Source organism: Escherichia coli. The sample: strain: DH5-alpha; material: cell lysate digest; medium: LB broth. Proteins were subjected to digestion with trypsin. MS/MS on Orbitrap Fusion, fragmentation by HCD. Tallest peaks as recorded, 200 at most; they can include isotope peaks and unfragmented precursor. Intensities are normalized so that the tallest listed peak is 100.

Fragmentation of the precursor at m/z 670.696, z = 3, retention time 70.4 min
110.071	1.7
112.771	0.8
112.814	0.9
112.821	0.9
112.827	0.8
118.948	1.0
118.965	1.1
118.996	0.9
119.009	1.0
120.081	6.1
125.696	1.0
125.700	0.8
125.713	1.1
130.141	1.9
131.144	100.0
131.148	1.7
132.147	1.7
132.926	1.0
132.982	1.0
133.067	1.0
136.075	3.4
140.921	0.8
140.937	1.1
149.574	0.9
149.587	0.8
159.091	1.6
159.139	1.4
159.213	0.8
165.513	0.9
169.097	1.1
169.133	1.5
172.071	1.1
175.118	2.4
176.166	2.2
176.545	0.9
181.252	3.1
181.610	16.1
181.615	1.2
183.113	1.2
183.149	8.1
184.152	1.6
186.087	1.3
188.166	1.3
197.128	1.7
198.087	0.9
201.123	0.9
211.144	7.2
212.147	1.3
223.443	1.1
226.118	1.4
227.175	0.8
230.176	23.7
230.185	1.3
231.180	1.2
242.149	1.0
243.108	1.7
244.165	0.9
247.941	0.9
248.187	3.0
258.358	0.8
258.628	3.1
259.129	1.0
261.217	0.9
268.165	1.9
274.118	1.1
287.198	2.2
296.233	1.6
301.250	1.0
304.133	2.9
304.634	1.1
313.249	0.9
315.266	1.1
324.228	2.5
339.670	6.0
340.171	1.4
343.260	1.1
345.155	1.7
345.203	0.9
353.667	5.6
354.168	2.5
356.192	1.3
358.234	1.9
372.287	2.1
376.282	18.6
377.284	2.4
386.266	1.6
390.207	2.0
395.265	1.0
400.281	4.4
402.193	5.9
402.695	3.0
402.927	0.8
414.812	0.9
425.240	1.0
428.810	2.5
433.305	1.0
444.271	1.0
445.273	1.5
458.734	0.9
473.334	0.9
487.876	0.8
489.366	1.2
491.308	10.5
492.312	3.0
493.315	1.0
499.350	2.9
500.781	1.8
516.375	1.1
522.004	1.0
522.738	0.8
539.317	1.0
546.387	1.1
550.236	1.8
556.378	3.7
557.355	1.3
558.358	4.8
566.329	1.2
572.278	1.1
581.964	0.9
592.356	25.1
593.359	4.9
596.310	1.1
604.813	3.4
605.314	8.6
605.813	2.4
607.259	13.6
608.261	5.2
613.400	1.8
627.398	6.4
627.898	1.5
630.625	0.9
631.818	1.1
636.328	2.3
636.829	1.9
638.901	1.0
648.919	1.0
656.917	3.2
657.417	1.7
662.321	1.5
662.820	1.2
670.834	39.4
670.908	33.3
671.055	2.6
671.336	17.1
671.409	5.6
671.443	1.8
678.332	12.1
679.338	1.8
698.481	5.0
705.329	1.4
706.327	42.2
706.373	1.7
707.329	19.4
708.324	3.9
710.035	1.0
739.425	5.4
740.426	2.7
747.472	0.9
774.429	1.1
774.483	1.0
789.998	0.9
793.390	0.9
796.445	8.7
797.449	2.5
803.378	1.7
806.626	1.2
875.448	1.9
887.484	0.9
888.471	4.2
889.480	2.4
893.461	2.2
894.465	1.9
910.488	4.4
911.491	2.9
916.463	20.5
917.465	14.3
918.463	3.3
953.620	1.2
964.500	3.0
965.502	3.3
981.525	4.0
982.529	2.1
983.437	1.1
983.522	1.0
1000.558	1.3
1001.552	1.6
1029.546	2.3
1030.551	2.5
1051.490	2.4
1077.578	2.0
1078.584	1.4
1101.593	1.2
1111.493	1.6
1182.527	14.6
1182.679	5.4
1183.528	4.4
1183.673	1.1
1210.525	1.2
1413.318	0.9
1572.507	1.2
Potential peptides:
1. [+229.1629]-C[+57.0215]C[+57.0215]GVPLIANGFTDK[+229.1629] | almost certain
Elemental formula: C82[13C]8H146N20[15N]2O25S2 | Monoisotopic mass: 2009.0480 Da | Matched intensity: 51% | Bond coverage: 13 of 13 | Protein: Anaerobic glycerol-3-phosphate dehydrogenase subunit C (glpC, P0A997) | Protein positions: 201-214 | Taxon: Escherichia coli | Measured neutral mass: 2009.066 Da
Fragment annotation: 131.144 -> tag reporter, 706.327 -> b4, 592.356 -> y3, 916.463 -> b6, 707.329 -> b4 isotope, 376.282 -> y1, 917.465 -> b6 isotope, 607.259 -> b3, 678.332 -> a4, 491.308 -> y2, 796.445 -> y5, 183.149 -> int PL-CO, 211.144 -> int PL, 120.081 -> F immonium, 739.425 -> y4, 608.261 -> b3 isotope, 593.359 -> y3 isotope, 910.488 -> y6, 888.471 -> a6, 981.525 -> y7, 918.463 -> b6 2nd isotope, 965.502 -> y7-NH3 isotope, 964.500 -> y7-NH3, 492.312 -> y2 isotope, 911.491 -> y6 isotope, 740.426 -> y4 isotope, 324.228 -> int PLI, 797.449 -> y5 isotope, 1030.551 -> b7 isotope, 889.480 -> a6 isotope, 377.284 -> y1 isotope, 1029.546 -> b7, 893.461 -> y6-NH3, 982.529 -> y7 isotope, 1077.578 -> y8-NH3, 390.207 -> b1, 130.141 -> tag reporter, 894.465 -> y6-NH3 isotope, 679.338 -> a4 isotope, 550.236 -> b2, 132.147 -> tag reporter isotope, 197.128 -> int VP, 131.148 -> tag reporter, 803.378 -> b5, 1001.552 -> a7, 184.152 -> int PL-CO isotope, 169.133 -> int VP-CO, 1078.584 -> y8-NH3 isotope, 186.087 -> int AN, 212.147 -> int PL isotope, 172.071 -> int NG, 493.315 -> y2 2nd isotope, 227.175 -> int LI